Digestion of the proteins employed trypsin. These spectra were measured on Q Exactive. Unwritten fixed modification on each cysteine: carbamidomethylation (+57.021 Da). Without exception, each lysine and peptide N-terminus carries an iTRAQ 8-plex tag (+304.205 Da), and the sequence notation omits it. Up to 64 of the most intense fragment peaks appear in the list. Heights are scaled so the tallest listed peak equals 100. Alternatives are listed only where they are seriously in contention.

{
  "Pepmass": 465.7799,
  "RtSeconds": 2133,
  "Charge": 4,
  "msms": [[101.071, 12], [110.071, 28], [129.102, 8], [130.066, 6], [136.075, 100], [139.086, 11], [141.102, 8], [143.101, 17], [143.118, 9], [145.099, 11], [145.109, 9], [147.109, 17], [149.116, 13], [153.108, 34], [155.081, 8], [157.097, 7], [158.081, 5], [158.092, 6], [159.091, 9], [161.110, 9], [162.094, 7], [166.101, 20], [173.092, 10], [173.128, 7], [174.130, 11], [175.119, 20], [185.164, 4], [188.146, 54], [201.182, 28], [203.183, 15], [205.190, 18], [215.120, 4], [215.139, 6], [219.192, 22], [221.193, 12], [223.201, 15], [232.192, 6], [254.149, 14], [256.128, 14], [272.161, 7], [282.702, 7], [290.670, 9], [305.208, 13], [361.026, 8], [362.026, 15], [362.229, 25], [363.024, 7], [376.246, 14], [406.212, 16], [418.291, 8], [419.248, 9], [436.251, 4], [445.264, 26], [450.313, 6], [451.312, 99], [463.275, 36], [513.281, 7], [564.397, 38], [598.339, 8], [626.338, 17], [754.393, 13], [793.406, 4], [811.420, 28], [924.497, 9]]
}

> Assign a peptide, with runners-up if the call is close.
GTYQGLTATVLK, probability 99%

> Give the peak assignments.
m/z 451.312: y1 +K
m/z 564.397: y2 +L
m/z 282.702: y2++
m/z 362.229: b1 +G
m/z 463.275: b2 +T
m/z 626.338: b3 +Y
m/z 754.393: b4 +Q
m/z 811.420: b5 +G
m/z 924.497: b6 +L
m/z 445.264: b2-H2O
m/z 793.406: b5-H2O
m/z 598.339: a3
m/z 101.071: Imm-Q
m/z 136.075: Imm-Y
m/z 305.208: whole tag

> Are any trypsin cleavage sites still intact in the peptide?
Zero missed sites.